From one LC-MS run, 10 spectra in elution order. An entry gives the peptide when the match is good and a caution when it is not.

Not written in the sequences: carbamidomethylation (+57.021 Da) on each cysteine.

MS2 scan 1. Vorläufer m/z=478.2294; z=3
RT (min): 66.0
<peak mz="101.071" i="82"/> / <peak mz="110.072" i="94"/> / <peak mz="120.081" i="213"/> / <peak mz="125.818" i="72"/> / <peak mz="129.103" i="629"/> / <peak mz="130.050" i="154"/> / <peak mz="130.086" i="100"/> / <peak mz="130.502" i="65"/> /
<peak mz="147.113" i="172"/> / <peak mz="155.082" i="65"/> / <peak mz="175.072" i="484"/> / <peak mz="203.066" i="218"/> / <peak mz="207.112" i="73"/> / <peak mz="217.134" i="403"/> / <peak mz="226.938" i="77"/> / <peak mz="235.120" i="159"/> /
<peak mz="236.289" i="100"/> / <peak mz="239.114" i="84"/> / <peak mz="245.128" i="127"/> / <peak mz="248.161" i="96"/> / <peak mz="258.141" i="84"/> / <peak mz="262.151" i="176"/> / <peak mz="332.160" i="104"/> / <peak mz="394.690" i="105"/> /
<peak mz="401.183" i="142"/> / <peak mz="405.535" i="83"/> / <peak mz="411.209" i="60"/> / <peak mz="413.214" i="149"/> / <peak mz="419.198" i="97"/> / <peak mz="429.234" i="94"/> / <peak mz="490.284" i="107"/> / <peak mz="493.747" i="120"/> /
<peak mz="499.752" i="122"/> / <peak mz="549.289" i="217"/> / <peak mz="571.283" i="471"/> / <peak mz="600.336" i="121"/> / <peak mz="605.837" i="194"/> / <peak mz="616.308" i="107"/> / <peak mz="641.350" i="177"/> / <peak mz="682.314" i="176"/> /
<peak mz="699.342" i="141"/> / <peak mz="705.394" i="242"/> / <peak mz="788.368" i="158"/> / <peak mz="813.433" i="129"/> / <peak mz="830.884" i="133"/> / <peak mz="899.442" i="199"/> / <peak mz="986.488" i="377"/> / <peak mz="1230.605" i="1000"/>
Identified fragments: 147.113 -> y1, 413.214 -> y3, 207.112 -> y3²⁺, 571.283 -> y5, 699.342 -> y6, 986.488 -> y9, 493.747 -> y9²⁺, 1230.605 -> y11, 203.066 -> b2, 129.103 -> y1-H2O, 130.086 -> y1-NH3, 258.141 -> y2-H2O, 682.314 -> y6-NH3, 175.072 -> a2, 217.134 -> PF-CO internal, 245.128 -> PF internal, 332.160 -> SPF internal, 101.071 -> imm Q, 110.072 -> imm H, 120.081 -> imm F
Candidate: DSPFSSLQSAHEK [0.99]
Precursor error: +2.3 ppm

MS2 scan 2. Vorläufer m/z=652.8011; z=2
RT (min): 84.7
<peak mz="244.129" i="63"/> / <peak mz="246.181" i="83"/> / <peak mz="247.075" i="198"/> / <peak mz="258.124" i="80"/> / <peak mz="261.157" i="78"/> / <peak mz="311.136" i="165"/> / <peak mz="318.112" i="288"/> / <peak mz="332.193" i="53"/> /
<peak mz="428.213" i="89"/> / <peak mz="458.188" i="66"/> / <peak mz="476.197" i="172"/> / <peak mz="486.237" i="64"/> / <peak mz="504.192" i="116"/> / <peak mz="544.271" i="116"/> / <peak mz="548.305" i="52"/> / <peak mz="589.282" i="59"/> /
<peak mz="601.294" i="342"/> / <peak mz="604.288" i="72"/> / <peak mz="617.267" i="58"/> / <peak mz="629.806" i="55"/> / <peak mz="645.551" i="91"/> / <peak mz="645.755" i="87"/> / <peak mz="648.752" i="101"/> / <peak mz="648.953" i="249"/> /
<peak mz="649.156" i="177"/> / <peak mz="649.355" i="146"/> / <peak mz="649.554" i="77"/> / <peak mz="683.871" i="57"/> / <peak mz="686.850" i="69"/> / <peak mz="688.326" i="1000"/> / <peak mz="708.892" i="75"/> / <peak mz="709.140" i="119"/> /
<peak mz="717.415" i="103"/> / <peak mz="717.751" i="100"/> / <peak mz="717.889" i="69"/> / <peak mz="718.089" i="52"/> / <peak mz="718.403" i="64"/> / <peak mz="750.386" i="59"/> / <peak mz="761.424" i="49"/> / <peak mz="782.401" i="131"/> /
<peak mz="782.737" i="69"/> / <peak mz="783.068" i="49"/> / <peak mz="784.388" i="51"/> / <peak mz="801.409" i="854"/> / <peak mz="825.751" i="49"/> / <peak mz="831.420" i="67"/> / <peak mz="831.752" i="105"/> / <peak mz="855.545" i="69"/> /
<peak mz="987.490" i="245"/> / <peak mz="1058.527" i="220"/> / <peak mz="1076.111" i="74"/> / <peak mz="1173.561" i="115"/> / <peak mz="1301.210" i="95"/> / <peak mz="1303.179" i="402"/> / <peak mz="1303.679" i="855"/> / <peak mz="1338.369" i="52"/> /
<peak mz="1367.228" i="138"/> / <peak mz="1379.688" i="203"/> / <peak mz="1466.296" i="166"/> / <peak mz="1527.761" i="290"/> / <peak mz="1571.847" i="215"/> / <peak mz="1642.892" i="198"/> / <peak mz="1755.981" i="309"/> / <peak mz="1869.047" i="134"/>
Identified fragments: 261.157 -> y2, 332.193 -> y3, 544.271 -> y5, 601.294 -> y6, 688.326 -> y7, 801.409 -> y8, 987.490 -> y9, 1058.527 -> y10, 1173.561 -> y11, 247.075 -> b2, 318.112 -> b3, 504.192 -> b4, 244.129 -> y2-NH3, 784.388 -> y8-NH3, 476.197 -> a4, 486.237 -> DAWL internal
Candidate: MDAWLSGPN[Deamidated]ANK [0.95]
Precursor error: +0.7 ppm

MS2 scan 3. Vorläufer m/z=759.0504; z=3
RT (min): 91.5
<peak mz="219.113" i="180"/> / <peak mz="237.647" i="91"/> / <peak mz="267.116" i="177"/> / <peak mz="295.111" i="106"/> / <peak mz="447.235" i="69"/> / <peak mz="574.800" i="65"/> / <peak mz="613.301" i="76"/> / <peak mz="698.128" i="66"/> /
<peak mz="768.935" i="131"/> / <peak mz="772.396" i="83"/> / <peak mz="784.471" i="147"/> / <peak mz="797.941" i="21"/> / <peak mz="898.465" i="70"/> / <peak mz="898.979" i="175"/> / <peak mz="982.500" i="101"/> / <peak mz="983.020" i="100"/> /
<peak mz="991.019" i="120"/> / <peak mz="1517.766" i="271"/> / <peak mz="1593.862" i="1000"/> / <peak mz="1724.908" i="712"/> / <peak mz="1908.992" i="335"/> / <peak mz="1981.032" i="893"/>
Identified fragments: 784.471 -> y8, 768.935 -> y15²⁺, 1593.862 -> y16, 1724.908 -> y17, 898.465 -> y18²⁺, 1981.032 -> y20, 991.019 -> y20²⁺, 295.111 -> b2, 982.500 -> y20-NH3²⁺, 267.116 -> a2
Candidate: YMANAMGPEGVRVN[Deamidated]AISAGPIR [0.80] / anything else [0.20]

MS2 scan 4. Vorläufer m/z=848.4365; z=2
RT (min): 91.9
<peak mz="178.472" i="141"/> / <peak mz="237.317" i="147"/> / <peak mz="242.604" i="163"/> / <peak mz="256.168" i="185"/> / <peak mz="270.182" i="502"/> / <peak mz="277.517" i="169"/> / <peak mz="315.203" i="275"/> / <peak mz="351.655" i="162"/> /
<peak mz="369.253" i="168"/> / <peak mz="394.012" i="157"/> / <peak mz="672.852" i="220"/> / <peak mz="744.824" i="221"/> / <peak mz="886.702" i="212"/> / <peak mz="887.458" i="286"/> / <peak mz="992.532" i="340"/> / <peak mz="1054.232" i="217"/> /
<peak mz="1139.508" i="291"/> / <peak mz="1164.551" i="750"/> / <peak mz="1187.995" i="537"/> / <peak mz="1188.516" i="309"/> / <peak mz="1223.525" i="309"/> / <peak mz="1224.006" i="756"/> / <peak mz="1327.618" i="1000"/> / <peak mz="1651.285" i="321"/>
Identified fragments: 315.203 -> y3, 887.458 -> y9, 1164.551 -> y11, 1327.618 -> y12, 270.182 -> b3, 369.253 -> b4
Candidate: VGIVYNYAN[Deamidated]ASDLPAK [0.75] / VGIVYN[Deamidated]YANASDLPAK [0.05] / anything else [0.20]
Too few site-determining ions to place the modification firmly.

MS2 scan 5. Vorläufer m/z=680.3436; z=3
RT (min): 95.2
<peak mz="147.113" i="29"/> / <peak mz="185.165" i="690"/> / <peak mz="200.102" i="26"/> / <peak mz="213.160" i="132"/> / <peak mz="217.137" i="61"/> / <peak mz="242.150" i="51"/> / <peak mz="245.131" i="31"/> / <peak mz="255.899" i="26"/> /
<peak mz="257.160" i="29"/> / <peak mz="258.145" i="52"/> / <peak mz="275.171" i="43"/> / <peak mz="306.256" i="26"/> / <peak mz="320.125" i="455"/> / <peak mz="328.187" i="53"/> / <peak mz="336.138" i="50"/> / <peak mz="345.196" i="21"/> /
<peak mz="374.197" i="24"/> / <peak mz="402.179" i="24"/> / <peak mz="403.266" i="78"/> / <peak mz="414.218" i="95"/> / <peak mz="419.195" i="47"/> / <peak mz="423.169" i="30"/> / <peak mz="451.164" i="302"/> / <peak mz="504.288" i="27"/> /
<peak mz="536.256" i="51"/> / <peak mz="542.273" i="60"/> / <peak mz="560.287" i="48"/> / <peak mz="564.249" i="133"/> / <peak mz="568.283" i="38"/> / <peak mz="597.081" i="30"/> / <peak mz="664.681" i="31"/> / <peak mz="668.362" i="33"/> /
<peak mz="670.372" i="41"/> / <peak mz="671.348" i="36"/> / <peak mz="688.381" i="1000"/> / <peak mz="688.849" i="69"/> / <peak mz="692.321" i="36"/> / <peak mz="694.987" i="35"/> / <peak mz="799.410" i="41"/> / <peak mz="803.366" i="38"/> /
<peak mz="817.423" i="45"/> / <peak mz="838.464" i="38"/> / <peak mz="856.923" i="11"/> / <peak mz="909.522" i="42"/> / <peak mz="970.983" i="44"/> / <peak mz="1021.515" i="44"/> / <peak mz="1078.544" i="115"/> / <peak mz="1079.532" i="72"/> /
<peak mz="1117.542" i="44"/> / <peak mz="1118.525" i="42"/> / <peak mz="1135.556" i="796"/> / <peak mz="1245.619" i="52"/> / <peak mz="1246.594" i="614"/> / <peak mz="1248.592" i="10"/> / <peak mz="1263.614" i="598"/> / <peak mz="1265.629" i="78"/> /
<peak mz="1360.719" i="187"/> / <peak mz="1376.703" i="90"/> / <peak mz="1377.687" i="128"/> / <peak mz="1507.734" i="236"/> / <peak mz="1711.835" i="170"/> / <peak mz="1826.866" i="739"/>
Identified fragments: 147.113 -> y1, 275.171 -> y2, 403.266 -> y3, 688.381 -> y6, 817.423 -> y7, 1021.515 -> y9, 1078.544 -> y10, 1135.556 -> y11, 568.283 -> y11²⁺, 1263.614 -> y12, 1376.703 -> y13, 688.849 -> y13²⁺, 1507.734 -> y14, 1711.835 -> y16, 1826.866 -> y17, 213.160 -> b2, 328.187 -> b3, 257.160 -> y2-H2O, 258.145 -> y2-NH3, 671.348 -> y6-NH3, 799.410 -> y7-H2O, 1117.542 -> y11-H2O, 1118.525 -> y11-NH3, 1246.594 -> y12-NH3, 185.165 -> a2, 217.137 -> MI-CO internal, 242.150 -> IQ internal, 245.131 -> MI internal, 320.125 -> N[Deamidated]GF internal, 336.138 -> GFM internal, 414.218 -> PGMK internal, 451.164 -> N[Deamidated]GFM internal, 542.273 -> PGMKQ internal
Candidate: VIN[Deamidated]GFMIQGGGFEPGMKQK [0.90]
Precursor error: +3.6 ppm

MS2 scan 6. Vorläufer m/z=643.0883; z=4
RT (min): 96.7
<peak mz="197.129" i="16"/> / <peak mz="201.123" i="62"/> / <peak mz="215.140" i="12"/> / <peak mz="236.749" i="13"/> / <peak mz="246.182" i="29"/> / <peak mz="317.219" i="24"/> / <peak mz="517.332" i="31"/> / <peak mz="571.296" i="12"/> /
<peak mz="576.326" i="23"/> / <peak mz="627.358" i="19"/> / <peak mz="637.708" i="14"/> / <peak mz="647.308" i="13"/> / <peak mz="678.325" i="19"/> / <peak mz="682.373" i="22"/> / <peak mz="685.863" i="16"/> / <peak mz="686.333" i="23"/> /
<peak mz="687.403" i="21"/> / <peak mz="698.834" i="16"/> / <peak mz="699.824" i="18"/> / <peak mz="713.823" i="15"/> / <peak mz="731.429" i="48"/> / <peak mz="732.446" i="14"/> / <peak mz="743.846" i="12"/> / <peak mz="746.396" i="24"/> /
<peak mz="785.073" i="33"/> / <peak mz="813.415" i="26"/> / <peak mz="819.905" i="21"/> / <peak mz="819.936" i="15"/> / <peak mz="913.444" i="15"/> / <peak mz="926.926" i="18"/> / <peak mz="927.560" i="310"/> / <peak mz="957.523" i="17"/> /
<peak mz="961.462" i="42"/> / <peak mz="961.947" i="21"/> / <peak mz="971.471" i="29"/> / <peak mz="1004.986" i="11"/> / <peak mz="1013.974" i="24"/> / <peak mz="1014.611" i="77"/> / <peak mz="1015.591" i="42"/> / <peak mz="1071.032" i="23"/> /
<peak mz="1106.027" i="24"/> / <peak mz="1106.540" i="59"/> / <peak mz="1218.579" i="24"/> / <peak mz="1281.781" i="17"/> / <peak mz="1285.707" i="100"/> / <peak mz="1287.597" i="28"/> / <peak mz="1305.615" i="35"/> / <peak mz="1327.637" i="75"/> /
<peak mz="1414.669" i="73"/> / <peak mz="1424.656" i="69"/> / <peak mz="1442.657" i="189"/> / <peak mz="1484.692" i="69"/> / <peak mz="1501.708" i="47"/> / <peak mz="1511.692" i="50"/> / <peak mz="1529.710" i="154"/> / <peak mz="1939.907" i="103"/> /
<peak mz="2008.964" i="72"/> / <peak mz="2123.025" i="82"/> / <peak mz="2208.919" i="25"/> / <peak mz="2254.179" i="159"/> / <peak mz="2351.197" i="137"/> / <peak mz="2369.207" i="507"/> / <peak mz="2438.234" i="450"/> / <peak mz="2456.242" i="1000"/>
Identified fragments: 246.182 -> y2, 317.219 -> y3, 517.332 -> y5, 731.429 -> y7, 927.560 -> y9, 576.326 -> y11²⁺, 2254.179 -> y21, 2369.207 -> y22, 2456.242 -> y23, 201.123 -> b2, 2351.197 -> y22-H2O, 2438.234 -> y23-H2O, 2123.025 -> b20-NH3, 197.129 -> PV internal
Candidate: ISN[Deamidated]GEGVERVFQTHSPVVDSIAVK [0.85] / anything else [0.15]
Precursor error: +2.2 ppm; Protein's organism: Salmonella typhimurium

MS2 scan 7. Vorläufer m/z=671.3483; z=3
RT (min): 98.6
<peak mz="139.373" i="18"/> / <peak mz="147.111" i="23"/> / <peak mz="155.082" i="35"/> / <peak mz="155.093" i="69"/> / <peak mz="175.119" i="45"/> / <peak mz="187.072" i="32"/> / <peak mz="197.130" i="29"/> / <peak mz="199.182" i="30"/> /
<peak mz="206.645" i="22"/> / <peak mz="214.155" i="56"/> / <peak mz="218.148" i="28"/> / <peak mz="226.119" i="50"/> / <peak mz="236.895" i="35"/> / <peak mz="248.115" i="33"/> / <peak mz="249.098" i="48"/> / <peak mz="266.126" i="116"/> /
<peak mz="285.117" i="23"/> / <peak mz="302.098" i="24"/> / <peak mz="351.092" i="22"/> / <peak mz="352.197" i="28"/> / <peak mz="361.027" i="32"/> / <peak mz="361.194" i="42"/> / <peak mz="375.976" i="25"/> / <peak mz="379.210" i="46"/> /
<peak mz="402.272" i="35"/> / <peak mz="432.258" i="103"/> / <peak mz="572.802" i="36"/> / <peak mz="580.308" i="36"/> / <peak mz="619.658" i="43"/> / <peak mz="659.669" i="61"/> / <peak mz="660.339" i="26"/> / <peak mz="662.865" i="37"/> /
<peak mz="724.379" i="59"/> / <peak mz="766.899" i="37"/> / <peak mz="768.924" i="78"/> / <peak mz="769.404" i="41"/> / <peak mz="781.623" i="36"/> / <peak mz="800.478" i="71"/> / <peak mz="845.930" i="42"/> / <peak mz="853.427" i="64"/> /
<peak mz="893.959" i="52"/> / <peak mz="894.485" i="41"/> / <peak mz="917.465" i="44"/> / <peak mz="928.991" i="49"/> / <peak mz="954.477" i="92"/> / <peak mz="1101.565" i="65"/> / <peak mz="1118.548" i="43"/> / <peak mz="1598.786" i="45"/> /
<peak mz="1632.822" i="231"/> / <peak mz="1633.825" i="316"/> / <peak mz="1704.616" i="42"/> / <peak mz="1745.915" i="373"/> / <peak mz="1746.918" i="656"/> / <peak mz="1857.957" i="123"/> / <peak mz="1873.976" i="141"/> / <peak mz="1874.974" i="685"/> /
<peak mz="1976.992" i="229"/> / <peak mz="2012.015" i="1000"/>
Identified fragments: 175.119 -> y1, 432.258 -> y4, 352.197 -> y6²⁺, 580.308 -> y10²⁺, 766.899 -> y13²⁺, 1633.825 -> y14, 1746.918 -> y15, 1874.974 -> y16, 266.126 -> b2, 379.210 -> b3, 724.379 -> b6, 853.427 -> b7, 1857.957 -> y16-NH3, 928.991 -> y16-H2O²⁺, 248.115 -> b2-H2O, 249.098 -> b2-NH3, 361.194 -> b3-H2O
Candidate: HQITMLEEVLDRN[Deamidated]GISR [0.98]
Precursor error: +3.7 ppm

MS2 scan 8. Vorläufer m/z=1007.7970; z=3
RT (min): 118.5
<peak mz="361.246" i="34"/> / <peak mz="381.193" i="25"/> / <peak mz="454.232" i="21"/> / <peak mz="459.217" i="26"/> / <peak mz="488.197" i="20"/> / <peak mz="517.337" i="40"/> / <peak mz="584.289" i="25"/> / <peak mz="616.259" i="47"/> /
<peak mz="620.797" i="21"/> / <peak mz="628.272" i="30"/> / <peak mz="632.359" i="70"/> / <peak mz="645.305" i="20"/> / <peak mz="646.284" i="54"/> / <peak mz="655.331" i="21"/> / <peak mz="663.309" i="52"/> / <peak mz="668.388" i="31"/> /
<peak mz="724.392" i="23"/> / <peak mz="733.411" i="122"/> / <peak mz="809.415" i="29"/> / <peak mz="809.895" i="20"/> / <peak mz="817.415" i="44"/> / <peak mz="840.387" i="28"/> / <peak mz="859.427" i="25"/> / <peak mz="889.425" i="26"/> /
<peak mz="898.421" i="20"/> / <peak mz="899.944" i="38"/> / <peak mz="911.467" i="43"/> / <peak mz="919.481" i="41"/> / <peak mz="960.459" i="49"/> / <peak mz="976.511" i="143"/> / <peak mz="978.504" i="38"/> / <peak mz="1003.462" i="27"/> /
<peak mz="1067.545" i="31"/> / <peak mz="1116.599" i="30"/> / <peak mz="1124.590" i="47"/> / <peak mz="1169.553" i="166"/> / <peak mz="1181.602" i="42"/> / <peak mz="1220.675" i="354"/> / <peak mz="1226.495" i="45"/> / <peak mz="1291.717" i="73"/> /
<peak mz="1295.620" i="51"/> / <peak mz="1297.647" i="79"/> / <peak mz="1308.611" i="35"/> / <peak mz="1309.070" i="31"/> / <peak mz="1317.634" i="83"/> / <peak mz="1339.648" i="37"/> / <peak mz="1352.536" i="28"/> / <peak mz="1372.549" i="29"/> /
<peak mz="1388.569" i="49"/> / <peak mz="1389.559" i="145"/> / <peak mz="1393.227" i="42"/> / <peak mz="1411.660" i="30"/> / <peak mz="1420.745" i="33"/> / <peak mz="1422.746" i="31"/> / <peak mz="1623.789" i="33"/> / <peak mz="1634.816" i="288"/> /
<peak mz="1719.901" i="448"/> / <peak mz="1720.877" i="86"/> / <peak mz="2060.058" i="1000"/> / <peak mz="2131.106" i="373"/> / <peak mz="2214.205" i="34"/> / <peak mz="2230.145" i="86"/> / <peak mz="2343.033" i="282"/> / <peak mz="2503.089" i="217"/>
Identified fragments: 361.246 -> y3, 517.337 -> y5, 632.359 -> y6, 733.411 -> y7, 919.481 -> y8, 976.511 -> y9, 1295.620 -> y12, 817.415 -> y15²⁺, 1388.569 -> b15
Candidate: YDVSSTGTGGGGGEYPLQDGFGWTN[Deamidated]GVTLK [0.65] / anything else [0.35]

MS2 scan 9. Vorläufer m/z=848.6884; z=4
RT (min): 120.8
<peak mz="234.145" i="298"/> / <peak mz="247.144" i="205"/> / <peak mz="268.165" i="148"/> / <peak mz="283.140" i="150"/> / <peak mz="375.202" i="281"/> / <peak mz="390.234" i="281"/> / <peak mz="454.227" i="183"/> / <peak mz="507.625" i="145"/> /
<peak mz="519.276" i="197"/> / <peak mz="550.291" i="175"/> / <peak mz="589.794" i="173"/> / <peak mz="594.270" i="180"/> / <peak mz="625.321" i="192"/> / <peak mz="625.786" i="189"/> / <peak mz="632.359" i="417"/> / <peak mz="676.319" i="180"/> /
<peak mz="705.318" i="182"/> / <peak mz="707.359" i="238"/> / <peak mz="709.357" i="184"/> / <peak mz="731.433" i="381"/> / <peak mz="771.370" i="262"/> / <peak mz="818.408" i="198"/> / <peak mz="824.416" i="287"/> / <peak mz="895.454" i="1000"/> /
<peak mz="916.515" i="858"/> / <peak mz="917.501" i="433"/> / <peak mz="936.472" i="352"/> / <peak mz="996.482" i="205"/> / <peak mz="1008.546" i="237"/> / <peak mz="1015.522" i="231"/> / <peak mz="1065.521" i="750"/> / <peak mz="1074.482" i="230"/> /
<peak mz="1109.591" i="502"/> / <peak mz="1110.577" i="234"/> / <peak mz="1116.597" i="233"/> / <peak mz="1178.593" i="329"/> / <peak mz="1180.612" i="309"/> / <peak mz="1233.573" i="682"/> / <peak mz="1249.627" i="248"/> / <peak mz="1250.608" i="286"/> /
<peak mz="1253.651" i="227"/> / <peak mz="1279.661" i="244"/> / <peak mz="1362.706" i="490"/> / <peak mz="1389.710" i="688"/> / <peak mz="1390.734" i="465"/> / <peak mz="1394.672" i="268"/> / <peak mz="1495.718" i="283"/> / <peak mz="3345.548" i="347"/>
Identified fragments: 390.234 -> y4, 519.276 -> y5, 632.359 -> y6, 731.433 -> y7, 916.515 -> y9, 1389.710 -> y14, 1015.522 -> y20²⁺, 247.144 -> b2, 375.202 -> b3, 1178.593 -> b10, 589.794 -> b10²⁺, 1249.627 -> b11, 625.321 -> b11²⁺, 1362.706 -> b12, 268.165 -> PAV internal
Candidate: VFQVAKEN[Deamidated]NFALPAVNCVGTDSINAVLETAAK [0.50] / VFQVAKENN[Deamidated]FALPAVNCVGTDSINAVLETAAK [0.35] / anything else [0.15]
Too few site-determining ions to place the modification firmly.

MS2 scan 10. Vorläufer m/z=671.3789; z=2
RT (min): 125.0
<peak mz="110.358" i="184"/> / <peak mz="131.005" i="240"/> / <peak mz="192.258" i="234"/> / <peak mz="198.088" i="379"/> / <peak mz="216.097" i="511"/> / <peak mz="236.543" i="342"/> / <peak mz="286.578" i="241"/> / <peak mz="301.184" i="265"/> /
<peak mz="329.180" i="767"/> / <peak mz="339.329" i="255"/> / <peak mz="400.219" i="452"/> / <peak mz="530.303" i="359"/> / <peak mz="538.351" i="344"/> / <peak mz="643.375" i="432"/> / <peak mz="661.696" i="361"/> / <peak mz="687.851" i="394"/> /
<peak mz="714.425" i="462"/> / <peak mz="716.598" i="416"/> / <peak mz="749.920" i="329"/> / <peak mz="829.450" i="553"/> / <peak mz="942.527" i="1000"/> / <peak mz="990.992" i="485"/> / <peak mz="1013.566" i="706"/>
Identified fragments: 530.303 -> y4, 714.425 -> y6, 829.450 -> y7, 942.527 -> y8, 1013.566 -> y9, 216.097 -> b2, 329.180 -> b3, 400.219 -> b4, 198.088 -> b2-H2O, 301.184 -> a3
Candidate: [Carbamyl]-TALAIDAIINQR [0.90]
Precursor error: +1.5 ppm

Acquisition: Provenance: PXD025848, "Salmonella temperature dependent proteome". Taxonomy: Salmonella enterica subsp. enterica serovar Typhimurium str. 14028S. Experimental condition: strain: 14028s (NCTC 12023); genotype: wild type; material: whole cell lysate; treatment: growth temperature 20 °C; medium: LB medium. Enzyme: trypsin. Measurements were performed with Q Exactive as the instrument.